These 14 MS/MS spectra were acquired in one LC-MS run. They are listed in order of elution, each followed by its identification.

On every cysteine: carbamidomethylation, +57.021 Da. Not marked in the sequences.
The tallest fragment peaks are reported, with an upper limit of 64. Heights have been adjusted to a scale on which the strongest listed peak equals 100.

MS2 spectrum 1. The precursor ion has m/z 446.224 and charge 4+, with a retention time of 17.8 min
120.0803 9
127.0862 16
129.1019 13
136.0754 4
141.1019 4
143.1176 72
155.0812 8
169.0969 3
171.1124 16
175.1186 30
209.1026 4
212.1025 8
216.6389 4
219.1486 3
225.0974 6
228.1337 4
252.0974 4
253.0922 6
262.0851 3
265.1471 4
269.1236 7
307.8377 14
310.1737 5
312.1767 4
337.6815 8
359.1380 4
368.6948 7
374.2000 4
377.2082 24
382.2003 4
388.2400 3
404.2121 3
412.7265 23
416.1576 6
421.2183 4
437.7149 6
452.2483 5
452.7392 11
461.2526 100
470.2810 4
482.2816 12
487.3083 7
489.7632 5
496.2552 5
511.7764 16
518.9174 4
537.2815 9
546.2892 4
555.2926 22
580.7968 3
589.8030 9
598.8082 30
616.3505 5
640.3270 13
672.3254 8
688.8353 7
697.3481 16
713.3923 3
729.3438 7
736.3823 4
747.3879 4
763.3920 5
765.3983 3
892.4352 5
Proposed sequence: GLGPNM(+15.99)SSTPAHEVGRR
Assignment confidence: 99%
Next best: none close
Fragment assignments:
127.09 → GP-CO internal
141.10 → PA-CO internal
143.12 → a2+
155.08 → GP internal
169.10 → PA internal
171.11 → b2+
175.12 → y1+
209.10 → AH internal
212.10 → PN internal
228.13 → b3+
262.09 → NM(+15.99) internal
269.12 → GPN internal
307.84 → y8+++
359.14 → PNM(+15.99) internal
368.69 → y6-NH3++
377.21 → y6++
388.24 → y3+
404.21 → y7-NH3++
412.73 → y7++
416.16 → GPNM(+15.99) internal
421.22 → b5-H2O+
452.25 → y8-H2O++
452.74 → y8-NH3++
461.25 → y8++
470.28 → y4-NH3+
487.31 → y4+
511.78 → y9++
518.92 → y14+++
546.29 → y10-H2O++
555.29 → y10++
589.80 → y11-H2O++
598.81 → y11++
616.35 → y5+
640.33 → y12-CH4SO++
672.33 → y12++
697.35 → y13-CH4SO++
729.34 → y13++
736.38 → y6-NH3+

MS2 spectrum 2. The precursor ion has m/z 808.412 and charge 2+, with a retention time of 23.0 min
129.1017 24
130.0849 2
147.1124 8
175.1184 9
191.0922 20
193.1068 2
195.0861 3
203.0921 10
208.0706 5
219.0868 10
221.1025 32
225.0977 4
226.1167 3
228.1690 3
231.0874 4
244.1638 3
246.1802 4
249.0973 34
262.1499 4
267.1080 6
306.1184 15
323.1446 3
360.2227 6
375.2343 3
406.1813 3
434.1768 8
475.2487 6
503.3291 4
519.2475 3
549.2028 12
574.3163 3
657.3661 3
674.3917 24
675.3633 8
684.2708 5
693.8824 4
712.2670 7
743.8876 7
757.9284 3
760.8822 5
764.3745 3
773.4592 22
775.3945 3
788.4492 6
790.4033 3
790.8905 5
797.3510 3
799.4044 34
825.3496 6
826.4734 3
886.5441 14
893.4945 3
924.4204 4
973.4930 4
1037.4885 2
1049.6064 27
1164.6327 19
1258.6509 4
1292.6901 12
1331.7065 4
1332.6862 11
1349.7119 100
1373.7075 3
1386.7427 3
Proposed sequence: (+42.01)-SHGQDYLVGNKLSR
Assignment confidence: 99%
Next best: none close
Fragment assignments:
175.12 → y1+
195.09 → HG internal
249.10 → b2-H2O+
262.15 → y2+
267.11 → b2+
306.12 → b3-H2O+
323.14 → HGQ internal
375.23 → y3+
434.18 → b4-H2O+
503.33 → y4+
549.20 → b5-H2O+
657.37 → y6-NH3+
674.39 → y6+
675.36 → y12++
712.27 → b6-H2O+
743.89 → y13++
773.46 → y7+
799.40 → p-H2O++
825.35 → b7-H2O+
886.54 → y8+
924.42 → b8-H2O+
1049.61 → y9+
1164.63 → y10+
1292.69 → y11+
1331.71 → y12-H2O+
1332.69 → y12-NH3+
1349.71 → y12+

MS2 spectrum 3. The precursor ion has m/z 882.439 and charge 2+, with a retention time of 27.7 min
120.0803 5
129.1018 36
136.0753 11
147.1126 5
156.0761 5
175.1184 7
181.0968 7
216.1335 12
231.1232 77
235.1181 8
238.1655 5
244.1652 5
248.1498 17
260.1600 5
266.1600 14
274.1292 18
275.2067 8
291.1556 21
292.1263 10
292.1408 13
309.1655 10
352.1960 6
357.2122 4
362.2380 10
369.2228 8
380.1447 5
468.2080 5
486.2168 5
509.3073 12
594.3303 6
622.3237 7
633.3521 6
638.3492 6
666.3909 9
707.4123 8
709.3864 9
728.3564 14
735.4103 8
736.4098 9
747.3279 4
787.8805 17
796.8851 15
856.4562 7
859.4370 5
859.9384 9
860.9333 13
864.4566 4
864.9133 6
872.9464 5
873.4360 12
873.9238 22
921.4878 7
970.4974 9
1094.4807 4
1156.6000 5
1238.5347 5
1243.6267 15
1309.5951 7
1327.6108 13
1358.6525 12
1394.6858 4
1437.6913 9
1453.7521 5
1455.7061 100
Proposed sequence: (+43.01)-KHPDSSVNFAEFSKK
Assignment confidence: 99%
Next best: none close
Fragment assignments:
120.08 → F immonium
129.10 → y1-H2O+
147.11 → y1+
216.13 → SK internal
235.12 → HP internal
275.21 → y2+
291.16 → b2-H2O+
292.14 → b2-NH3+
309.17 → b2+
362.24 → y3+
486.22 → PDSSV internal
509.31 → y4+
622.32 → y11++
638.35 → y5+
709.39 → y6+
728.36 → y13++
787.88 → y14-H2O++
796.89 → y14++
856.46 → y7+
873.44 → p-H2O++
873.92 → p-NH3++
970.50 → y8+
1156.60 → y10+
1238.53 → b11-NH3+
1243.63 → y11+
1358.65 → y12+
1437.69 → y13-H2O+
1455.71 → y13+

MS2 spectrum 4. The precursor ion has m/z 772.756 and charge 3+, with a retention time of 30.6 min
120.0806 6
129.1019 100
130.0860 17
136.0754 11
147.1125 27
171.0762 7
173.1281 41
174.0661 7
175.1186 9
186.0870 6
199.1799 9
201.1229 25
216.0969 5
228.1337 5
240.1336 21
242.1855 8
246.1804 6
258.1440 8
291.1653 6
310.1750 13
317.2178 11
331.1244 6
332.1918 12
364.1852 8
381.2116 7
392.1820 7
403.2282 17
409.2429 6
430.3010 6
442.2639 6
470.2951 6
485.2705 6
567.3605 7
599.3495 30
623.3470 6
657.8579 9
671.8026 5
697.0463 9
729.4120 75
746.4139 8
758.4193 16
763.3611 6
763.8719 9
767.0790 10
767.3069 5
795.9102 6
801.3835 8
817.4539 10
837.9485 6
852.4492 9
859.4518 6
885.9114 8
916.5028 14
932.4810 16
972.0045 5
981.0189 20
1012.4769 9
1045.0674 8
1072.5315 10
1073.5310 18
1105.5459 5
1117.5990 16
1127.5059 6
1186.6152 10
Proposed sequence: (+43.01)-ALKEKIESEKGKDAFPVAGQK
Assignment confidence: 99%
Next best: none close
Fragment assignments:
120.08 → F immonium
129.10 → y1-H2O+
130.09 → y1-NH3+
147.11 → y1+
228.13 → b2+
258.14 → y2-NH3+
332.19 → y3+
403.23 → y4+
485.27 → b4+
599.35 → y6+
623.35 → y12++
697.05 → y19+++
746.41 → y7+
767.08 → p-NH3+++
795.91 → y15++
817.45 → y8+
852.45 → y16++
859.45 → b15++
916.50 → y17++
932.48 → y9+
972.00 → y18-H2O++
981.02 → y18++
1045.07 → y19++
1117.60 → y11+

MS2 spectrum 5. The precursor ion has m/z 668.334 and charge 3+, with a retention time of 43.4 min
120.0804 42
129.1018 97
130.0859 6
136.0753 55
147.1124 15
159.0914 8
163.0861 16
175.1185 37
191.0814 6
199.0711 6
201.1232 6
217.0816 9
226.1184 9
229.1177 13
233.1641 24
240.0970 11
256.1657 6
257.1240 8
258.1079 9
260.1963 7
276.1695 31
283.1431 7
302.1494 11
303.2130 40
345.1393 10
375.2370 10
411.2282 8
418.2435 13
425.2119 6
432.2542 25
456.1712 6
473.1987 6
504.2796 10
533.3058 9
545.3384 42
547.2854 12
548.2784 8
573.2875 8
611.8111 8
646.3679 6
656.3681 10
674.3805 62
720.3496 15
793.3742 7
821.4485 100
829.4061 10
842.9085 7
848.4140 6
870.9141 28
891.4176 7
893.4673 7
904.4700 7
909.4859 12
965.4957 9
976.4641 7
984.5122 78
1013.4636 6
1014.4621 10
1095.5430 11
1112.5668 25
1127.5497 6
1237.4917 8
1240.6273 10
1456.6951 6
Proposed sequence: (+43.01)-FKVESEQQYFEIEKR
Assignment confidence: 99%
Next best: none close
Fragment assignments:
120.08 → F immonium
136.08 → Y immonium
163.09 → a1+
175.12 → y1+
191.08 → b1+
199.07 → ES-H2O internal
201.12 → VE-CO internal
217.08 → ES internal
229.12 → VE internal
240.10 → EQ-H2O internal
257.12 → QQ internal
258.11 → EQ internal
302.15 → b2-NH3+
303.21 → y2+
345.14 → SEQ internal
411.23 → y6++
418.24 → b3+
432.25 → y3+
473.20 → SEQQ internal
545.34 → y4+
547.29 → b4+
548.28 → y8-NH3++
611.81 → y9-H2O++
656.37 → y5-H2O+
674.38 → y5+
793.37 → y12++
821.45 → y6+
842.91 → y13++
891.42 → b7+
984.51 → y7+
1095.54 → y8-NH3+
1112.57 → y8+
1240.63 → y9+
1456.70 → y11+

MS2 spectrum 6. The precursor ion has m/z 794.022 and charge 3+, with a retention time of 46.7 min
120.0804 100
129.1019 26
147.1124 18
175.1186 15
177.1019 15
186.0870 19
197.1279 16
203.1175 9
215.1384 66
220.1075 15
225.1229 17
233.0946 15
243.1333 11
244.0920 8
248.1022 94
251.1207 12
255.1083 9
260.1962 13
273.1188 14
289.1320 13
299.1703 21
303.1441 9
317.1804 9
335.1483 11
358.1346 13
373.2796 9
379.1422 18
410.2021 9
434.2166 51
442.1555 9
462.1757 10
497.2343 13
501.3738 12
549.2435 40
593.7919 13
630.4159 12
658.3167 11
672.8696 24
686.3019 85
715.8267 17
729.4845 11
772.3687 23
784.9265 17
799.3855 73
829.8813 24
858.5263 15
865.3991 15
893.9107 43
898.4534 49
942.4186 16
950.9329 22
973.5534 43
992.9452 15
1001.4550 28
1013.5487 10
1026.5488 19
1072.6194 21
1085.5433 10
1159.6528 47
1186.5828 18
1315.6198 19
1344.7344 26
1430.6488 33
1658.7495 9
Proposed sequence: (+43.01)-GFMTNGADIDECKVIHDVCR
Assignment confidence: 99%
Next best: none close
Fragment assignments:
120.08 → F immonium
175.12 → y1+
220.11 → a2+
233.09 → MT internal
244.09 → GAD internal
248.10 → b2+
255.11 → TNG-H2O internal
273.12 → TNG internal
289.13 → CK internal
335.15 → y2+
358.13 → NGAD internal
379.14 → b3+
434.22 → y3+
462.18 → b4-H2O+
549.24 → y4+
593.79 → y9++
658.32 → y10++
686.30 → y5+
715.83 → y11++
772.37 → y12++
799.39 → y6+
829.88 → y13++
865.40 → y14++
893.91 → y15++
898.45 → y7+
942.42 → y16-NH3++
950.93 → y16++
992.95 → y17-NH3++
1001.46 → y17++
1026.55 → y8+
1186.58 → y9+
1315.62 → y10+
1430.65 → y11+
1658.75 → y13+
Further peaks fit a co-eluting peptide: EIGQSVDEVEKLIK (2+, m/z 793.94): y1+ 147.11, b2+ 243.13, y2+ 260.20, y3+ 373.28, y4+ 501.37, y5+ 630.42, y6+ 729.48, y7+ 858.53, y8+ 973.55, y9+ 1072.62, y10+ 1159.65, y12+ 1344.73

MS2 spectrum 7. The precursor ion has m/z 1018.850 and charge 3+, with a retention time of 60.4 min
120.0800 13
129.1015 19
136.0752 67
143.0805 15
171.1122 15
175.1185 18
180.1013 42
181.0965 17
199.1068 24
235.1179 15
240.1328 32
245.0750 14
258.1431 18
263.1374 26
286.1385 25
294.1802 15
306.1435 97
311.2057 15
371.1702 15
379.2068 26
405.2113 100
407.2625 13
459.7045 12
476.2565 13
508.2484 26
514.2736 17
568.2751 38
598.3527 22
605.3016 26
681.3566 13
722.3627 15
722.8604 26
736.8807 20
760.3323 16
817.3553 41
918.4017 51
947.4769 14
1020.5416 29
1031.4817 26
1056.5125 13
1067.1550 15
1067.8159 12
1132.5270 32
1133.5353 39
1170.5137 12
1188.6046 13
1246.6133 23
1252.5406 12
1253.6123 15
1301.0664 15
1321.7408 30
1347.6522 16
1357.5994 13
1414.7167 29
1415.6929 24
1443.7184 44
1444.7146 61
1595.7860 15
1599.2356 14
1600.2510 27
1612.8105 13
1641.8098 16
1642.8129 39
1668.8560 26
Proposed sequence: (+43.01)-VYVYLQHPAGIEPTPTLTLTGHDEFGR
Assignment confidence: 99%
Next best: none close
Fragment assignments:
120.08 → F immonium
136.08 → Y immonium
143.08 → b1+
171.11 → GI internal
175.12 → y1+
181.10 → PT-H2O internal
199.11 → PT internal
235.12 → HP internal
245.08 → DE internal
263.14 → YV internal
306.14 → b2+
379.21 → y3+
405.21 → b3+
459.70 → y8++
476.26 → LQHP internal
508.25 → y4+
568.28 → b4+
681.36 → b5+
722.36 → y13++
722.86 → y13++ M+1
760.33 → y6+
817.36 → y7+
918.40 → y8+
1031.48 → y9+
1132.53 → y10+
1133.54 → y10+ M+1
1443.72 → y13+
1444.71 → y13+ M+1
1641.81 → y15+

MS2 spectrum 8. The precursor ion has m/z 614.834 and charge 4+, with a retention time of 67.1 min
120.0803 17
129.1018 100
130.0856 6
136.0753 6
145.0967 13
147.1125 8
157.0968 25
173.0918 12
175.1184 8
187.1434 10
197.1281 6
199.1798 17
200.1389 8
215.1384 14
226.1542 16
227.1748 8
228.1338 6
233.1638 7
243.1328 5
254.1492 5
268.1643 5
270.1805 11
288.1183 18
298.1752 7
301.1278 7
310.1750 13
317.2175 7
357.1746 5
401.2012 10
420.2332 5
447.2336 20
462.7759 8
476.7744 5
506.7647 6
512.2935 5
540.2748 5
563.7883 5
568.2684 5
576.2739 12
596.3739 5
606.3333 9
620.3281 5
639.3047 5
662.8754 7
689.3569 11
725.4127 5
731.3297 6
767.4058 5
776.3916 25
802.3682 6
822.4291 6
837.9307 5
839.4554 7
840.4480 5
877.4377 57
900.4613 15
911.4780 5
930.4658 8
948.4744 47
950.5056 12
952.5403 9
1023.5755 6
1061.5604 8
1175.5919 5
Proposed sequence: (+43.01)-IITADPKKELENLATSLEHYK
Assignment confidence: 99%
Next best: none close
Fragment assignments:
129.10 → a1+
130.09 → y1-NH3+
136.08 → Y immonium
145.10 → TA-CO internal
147.11 → y1+
157.10 → b1+
173.09 → TA internal
187.14 → IT-CO internal
197.13 → IT-H2O internal
200.14 → NL-CO internal
215.14 → IT internal
226.15 → PK internal
228.13 → NL internal
243.13 → EL internal
270.18 → b2+
288.12 → TAD internal
301.13 → HY internal
310.18 → y2+
357.17 → LEN internal
401.20 → ITAD internal
447.23 → y3+
576.27 → y4+
596.37 → PKKEL internal
689.36 → y5+
725.41 → PKKELE internal
767.41 → y20+++
776.39 → y6+
837.93 → y14++
877.44 → y7+
930.47 → y8-H2O+
948.47 → y8+
950.51 → y16++
1061.56 → y9+
1175.59 → y10+

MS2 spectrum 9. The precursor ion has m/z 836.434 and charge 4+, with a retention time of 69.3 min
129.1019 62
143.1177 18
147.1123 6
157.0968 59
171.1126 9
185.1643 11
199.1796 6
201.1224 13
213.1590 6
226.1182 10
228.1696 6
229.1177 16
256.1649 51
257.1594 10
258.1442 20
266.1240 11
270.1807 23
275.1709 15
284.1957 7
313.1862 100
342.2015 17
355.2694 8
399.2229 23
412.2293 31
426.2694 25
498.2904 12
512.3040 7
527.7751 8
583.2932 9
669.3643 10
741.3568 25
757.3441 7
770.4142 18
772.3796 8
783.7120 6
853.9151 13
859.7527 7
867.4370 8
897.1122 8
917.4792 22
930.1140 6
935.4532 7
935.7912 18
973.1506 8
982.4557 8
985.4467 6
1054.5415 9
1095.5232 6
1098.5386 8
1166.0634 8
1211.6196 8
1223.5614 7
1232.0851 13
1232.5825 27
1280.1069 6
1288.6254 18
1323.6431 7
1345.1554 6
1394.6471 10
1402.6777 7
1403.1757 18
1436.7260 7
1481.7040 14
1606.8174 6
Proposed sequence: (+43.01)-LVGILDILDEENRLPQPSDQHFTSAVHQK
Assignment confidence: 99%
Next best: none close
Fragment assignments:
129.10 → a1+
143.12 → GI-CO internal
147.11 → y1+
157.10 → b1+
171.11 → GI internal
201.12 → LD-CO internal
226.12 → PQ internal
228.17 → a2+
229.12 → LD internal
256.16 → b2+
257.16 → y2-H2O+
258.14 → y2-NH3+
266.12 → QH internal
270.18 → VGI internal
275.17 → y2+
284.20 → GIL internal
313.19 → b3+
342.20 → ILD internal
399.22 → GILD internal
412.23 → y3+
426.27 → b4+
527.78 → y9++
583.29 → y10-NH3++
669.36 → y6+
741.36 → y13++
770.41 → y7+
853.92 → y15++
897.11 → y23+++
917.48 → y8+
935.45 → y24+++
935.79 → y24+++ M+1
973.15 → y25+++
1054.54 → y9+
1166.06 → y20-NH3++
1223.56 → y21-NH3++
1232.09 → y21++
1232.58 → y21++ M+1
1280.11 → y22-NH3++
1288.63 → y22++
1345.16 → y23++
1402.68 → y24++
1403.18 → y24++ M+1
1481.70 → y13+

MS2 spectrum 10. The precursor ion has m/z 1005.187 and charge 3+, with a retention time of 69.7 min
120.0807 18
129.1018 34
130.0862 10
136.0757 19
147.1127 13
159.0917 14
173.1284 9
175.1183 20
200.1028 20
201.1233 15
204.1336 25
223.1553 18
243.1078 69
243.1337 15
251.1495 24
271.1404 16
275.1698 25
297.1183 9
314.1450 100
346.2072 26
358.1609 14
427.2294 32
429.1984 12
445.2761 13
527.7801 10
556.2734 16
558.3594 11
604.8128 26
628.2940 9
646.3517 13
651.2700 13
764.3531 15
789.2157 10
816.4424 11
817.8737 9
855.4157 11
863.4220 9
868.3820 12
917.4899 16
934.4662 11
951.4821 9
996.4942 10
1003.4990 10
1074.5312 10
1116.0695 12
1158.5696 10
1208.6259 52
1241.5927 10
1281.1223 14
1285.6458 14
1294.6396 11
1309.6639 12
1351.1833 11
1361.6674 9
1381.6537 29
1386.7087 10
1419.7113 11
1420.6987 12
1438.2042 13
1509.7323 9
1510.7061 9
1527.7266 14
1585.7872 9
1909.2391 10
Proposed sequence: (+43.01)-AQALEDLAGFKELFQTPGHTEELVAAGK
Assignment confidence: 99%
Next best: none close
Fragment assignments:
120.08 → F immonium
129.10 → y1-H2O+
130.09 → y1-NH3+
147.11 → y1+
200.10 → QA internal
204.13 → y2+
243.11 → b2+
243.13 → LE internal
275.17 → y3+
297.12 → b3-NH3+
314.15 → b3+
346.21 → y4+
358.16 → LED internal
427.23 → b4+
429.20 → ALED internal
445.28 → y5+
527.78 → y10++
556.27 → b5+
558.36 → y6+
604.81 → y12++
651.27 → PGHTEE internal
816.44 → y8+
855.42 → b8+
917.49 → y9+
1208.63 → y12+
1285.65 → y24-NH3++
1309.66 → y13+
1361.67 → b25-NH3++
1419.71 → y14-H2O+
1420.70 → y14-NH3+

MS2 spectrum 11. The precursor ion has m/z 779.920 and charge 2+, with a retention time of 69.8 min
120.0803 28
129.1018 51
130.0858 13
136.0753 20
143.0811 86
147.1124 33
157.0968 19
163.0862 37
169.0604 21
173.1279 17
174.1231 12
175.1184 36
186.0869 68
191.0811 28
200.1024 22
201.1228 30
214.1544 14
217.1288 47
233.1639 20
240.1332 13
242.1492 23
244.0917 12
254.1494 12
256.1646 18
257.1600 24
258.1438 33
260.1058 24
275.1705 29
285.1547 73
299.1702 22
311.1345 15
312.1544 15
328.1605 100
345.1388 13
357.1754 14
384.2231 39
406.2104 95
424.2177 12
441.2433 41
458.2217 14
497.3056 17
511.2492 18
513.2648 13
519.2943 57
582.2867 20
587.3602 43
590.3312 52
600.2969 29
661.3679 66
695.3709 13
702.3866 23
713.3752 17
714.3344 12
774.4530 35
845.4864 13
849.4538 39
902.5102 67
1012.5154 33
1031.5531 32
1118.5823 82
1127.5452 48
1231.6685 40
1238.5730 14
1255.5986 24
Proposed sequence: (+43.01)-VGQLSEGAIAAIMQK
Assignment confidence: 99%
Next best: none close
Fragment assignments:
129.10 → y1-H2O+
130.09 → y1-NH3+
143.08 → b1+
147.11 → y1+
173.13 → LS-CO internal
186.09 → GQ internal
200.10 → b2+
201.12 → LS internal
214.15 → QL-CO internal
242.15 → QL internal
256.16 → AIA internal
257.16 → y2-H2O+
258.14 → y2-NH3+
260.11 → MQ internal
275.17 → y2+
299.17 → GQL internal
311.13 → b3-NH3+
328.16 → b3+
345.14 → SEGA internal
406.21 → y3+
424.22 → b4-NH3+
441.24 → b4+
458.22 → QLSE internal
511.25 → b5-NH3+
519.29 → y4+
590.33 → y5+
661.37 → y6+
714.33 → b7+
774.45 → y7+
845.49 → y8+
902.51 → y9+
1031.55 → y10+
1118.58 → y11+
1231.67 → y12+

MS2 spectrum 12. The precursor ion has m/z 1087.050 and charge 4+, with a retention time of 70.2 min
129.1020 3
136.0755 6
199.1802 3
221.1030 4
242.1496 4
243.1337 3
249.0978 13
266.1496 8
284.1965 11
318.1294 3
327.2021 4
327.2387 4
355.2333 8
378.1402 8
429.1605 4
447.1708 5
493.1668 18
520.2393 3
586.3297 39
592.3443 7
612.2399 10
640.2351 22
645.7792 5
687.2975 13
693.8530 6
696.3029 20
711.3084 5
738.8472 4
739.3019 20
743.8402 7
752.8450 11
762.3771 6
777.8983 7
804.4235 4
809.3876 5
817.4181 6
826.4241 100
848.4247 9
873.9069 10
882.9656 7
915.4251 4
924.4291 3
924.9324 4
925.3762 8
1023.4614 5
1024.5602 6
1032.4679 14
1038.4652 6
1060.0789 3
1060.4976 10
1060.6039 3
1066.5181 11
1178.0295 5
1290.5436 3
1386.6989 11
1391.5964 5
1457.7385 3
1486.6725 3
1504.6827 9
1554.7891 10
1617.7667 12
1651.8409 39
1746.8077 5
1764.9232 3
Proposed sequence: (-17.03)-QHEDFVWLHDTLIETTDYAGLIIPPAPTKPDFDGPREK
Assignment confidence: 99%
Next best: none close
Fragment assignments:
129.10 → y1-H2O+
136.08 → Y immonium
221.10 → a2+
242.15 → AGL internal
243.13 → IE internal
249.10 → b2+
266.15 → PPA internal
284.20 → GLI internal
318.13 → TTD internal
327.20 → PTK internal
355.23 → AGLI internal
378.14 → b3+
447.17 → ETTD internal
493.17 → b4+
586.33 → y5+
592.34 → PPAPTK internal
612.24 → a5+
640.24 → b5+
645.78 → b10++
687.30 → b11-H2O++
693.85 → y12++
696.30 → b11++
711.31 → a6+
739.30 → b6+
743.84 → b12-H2O++
752.85 → b12++
777.90 → y14++
809.39 → b13++
817.42 → y15-H2O++
826.42 → y15++
848.42 → y7+
873.91 → b14++
882.97 → y16++
915.43 → b15-H2O++
924.43 → b15++
924.93 → b15++ M+1
925.38 → b7+
1023.46 → b17-H2O++
1024.56 → y19++
1032.47 → b17++
1038.47 → b8+
1060.08 → y20++
1060.50 → y9+
1178.03 → b20++
1290.54 → b10+
1386.70 → y12+
1391.60 → b11+
1457.74 → y13+
1486.67 → b12-H2O+
1504.68 → b12+
1554.79 → y14+
1617.77 → b13+
1651.84 → y15+
1746.81 → b14+
1764.92 → y16+

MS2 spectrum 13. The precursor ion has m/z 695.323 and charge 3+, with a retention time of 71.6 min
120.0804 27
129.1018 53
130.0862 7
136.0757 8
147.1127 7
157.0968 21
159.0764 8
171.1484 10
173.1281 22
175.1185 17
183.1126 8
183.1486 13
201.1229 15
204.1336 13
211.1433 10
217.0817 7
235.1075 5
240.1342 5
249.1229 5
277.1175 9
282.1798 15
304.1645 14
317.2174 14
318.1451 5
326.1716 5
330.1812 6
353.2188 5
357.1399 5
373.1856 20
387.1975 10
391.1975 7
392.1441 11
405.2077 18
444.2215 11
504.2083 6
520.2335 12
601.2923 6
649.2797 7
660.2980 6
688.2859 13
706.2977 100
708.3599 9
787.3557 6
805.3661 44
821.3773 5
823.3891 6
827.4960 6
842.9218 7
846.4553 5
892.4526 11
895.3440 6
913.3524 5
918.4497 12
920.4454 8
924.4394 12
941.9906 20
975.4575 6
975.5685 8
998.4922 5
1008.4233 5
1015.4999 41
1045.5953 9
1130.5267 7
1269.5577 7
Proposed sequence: (+43.01)-LFSASEFEDPLVGEDTER
Assignment confidence: 99%
Next best: none close
Fragment assignments:
120.08 → F immonium
129.10 → a1+
157.10 → b1+
159.08 → SA internal
175.12 → y1+
183.15 → PL-CO internal
211.14 → PL internal
217.08 → SE internal
235.11 → FS internal
249.12 → EF-CO internal
277.12 → EF internal
304.16 → b2+
326.17 → DPL internal
373.19 → b3-H2O+
387.20 → y3-H2O+
391.20 → b3+
392.14 → FED internal
405.21 → y3+
444.22 → b4-H2O+
520.23 → y4+
649.28 → y5+
660.30 → b6-H2O+
688.29 → y6-H2O+
706.30 → y6+
787.36 → y7-H2O+
805.37 → y7+
918.45 → y8+
1015.50 → y9+
1130.53 → y10+

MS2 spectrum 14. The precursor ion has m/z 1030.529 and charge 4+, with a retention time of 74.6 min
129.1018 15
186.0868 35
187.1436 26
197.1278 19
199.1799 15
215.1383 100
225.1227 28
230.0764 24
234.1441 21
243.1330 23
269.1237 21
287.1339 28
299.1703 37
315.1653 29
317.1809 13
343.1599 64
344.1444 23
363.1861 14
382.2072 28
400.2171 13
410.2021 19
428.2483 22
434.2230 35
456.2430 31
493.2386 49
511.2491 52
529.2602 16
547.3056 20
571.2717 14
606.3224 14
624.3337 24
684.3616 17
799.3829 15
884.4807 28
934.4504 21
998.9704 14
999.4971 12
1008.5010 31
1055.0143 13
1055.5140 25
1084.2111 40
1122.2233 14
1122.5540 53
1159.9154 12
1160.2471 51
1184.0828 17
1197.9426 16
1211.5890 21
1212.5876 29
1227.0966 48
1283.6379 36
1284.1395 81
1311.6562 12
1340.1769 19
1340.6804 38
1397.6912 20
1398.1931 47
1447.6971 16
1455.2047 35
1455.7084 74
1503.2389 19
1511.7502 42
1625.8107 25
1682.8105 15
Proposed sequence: ELGQTLIDGGILDDIISEKLEAFNSRYEDLSHLAESK
Assignment confidence: 99%
Next best: none close
Fragment assignments:
129.10 → y1-H2O+
215.14 → a2+
225.12 → b2-H2O+
230.08 → DGG internal
234.14 → y2+
243.13 → b2+
269.12 → GQT-H2O internal
287.13 → GQT internal
299.17 → LGQ internal
343.16 → IDGG internal
344.14 → LDD internal
363.19 → y3+
400.22 → LGQT internal
410.20 → b4-H2O+
434.22 → y4+
511.25 → b5-H2O+
529.26 → b5+
547.31 → y5+
624.33 → b6-H2O+
684.36 → y6+
884.48 → y8+
999.50 → y9+
1055.01 → y18++
1055.51 → y18++ M+1
1122.22 → y30+++
1122.55 → y30+++ M+1
1159.92 → y31+++
1227.10 → y21++
1283.64 → y22++
1284.14 → y22++ M+1
1340.18 → y23++
1340.68 → y23++ M+1
1397.69 → y24++
1398.19 → y24++ M+1
1455.20 → y25++
1455.71 → y25++ M+1
1503.24 → y26-NH3++
1511.75 → y26++
1682.81 → y30++

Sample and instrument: Species sampled: Homo sapiens. Enzyme used for proteolysis: trypsin. Ion dissociation was performed by HCD.